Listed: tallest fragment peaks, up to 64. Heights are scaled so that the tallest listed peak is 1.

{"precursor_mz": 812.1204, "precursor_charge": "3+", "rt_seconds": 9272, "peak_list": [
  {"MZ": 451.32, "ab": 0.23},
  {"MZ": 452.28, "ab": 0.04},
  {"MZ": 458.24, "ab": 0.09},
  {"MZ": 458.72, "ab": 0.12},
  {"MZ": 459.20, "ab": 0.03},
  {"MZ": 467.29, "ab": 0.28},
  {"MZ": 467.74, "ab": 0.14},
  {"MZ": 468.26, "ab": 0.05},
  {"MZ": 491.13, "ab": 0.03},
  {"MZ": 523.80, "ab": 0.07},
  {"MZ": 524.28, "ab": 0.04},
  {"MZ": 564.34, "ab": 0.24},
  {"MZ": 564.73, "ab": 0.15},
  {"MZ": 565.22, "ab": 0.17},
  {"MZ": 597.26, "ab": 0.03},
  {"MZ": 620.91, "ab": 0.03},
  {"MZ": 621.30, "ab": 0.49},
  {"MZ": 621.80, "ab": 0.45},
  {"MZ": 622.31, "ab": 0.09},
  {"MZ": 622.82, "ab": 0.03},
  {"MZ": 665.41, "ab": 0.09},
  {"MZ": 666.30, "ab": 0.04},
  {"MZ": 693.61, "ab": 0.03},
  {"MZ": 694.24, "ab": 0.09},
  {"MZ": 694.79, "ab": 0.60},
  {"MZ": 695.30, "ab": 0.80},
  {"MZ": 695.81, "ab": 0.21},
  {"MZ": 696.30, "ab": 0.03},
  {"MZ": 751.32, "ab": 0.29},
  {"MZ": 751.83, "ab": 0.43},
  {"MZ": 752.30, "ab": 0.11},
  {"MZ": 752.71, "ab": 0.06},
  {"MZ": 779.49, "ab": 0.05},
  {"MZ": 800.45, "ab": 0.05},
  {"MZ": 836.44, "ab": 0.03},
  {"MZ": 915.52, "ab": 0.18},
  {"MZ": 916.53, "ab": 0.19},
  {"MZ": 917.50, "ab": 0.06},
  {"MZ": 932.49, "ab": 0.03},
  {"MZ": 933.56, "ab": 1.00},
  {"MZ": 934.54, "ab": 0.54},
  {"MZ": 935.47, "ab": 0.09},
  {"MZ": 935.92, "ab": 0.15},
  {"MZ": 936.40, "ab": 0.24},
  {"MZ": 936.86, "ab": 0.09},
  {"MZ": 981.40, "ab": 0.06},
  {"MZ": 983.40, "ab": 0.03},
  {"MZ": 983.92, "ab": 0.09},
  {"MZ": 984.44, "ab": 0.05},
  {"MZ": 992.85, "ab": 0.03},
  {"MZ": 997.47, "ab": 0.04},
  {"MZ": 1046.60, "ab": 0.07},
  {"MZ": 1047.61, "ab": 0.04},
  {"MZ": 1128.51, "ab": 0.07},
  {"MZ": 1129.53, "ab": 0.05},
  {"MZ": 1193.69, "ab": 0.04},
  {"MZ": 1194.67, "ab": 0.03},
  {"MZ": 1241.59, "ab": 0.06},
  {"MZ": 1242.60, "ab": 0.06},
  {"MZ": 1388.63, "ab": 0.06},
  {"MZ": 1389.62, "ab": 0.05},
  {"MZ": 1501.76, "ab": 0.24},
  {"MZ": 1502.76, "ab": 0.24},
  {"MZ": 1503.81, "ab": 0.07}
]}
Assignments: 451.32 y1, 452.28 y1 M+1, 467.29 y6++, 523.80 y7++, 564.34 y2, 564.73 b7++, 597.26 y8++, 621.30 b8++, 665.41 y3, 695.30 b9++, 751.83 b10++, 779.49 y4, 836.44 y5, 915.52 y6-H2O, 916.53 y6-NH3, 917.50 y6-NH3 M+1, 933.56 y6, 934.54 y6 M+1, 936.40 b14++, 981.40 b6, 1046.60 y7, 1047.61 y7 M+1, 1128.51 b7, 1129.53 b7 M+1, 1193.69 y8, 1194.67 y8 M+1, 1241.59 b8, 1242.60 b8 M+1, 1388.63 b9, 1389.62 b9 M+1, 1501.76 b10, 1502.76 b10 M+1
Assignment: (tmtpro)-DVFADEFIFLPGNTLK(tmtpro) (prob. 99%)
Mods: a TMTpro tag on the N-terminus and a TMTpro tag on K16
Theoretical neutral mass: 2433.3441 Da
Precursor mass error: -1.9 ppm
Share of listed intensity explained: 64%
Backbone bonds with an ion: 10 of 15
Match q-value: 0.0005
Measured neutral mass: 2433.339 Da
Order not shown by the fragments: D1-E6

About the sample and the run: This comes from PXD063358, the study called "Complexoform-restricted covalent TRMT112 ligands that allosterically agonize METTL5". Source species: Homo sapiens. Recorded for this sample: strain: Ramos; material: cells; extract: streptavidin enrichment of probe-labelled proteins (protein-directed ABPP); method: TMT multiplex, MS3, Orbitrap; multiplexed conditions: DMSO or competitors FWG-1A, FWG-1B, FWG-2A, FWG-2B (50 µM, 3 h) followed by alkyne probes FWG-3A, FWG-3B, FWG-4A, FWG-4B (10 µM, 1 h); fraction: 08. Proteolysis was carried out with trypsin. Fragmentation mode: CID. MS2 resolution: low (0.5 m/z tolerance).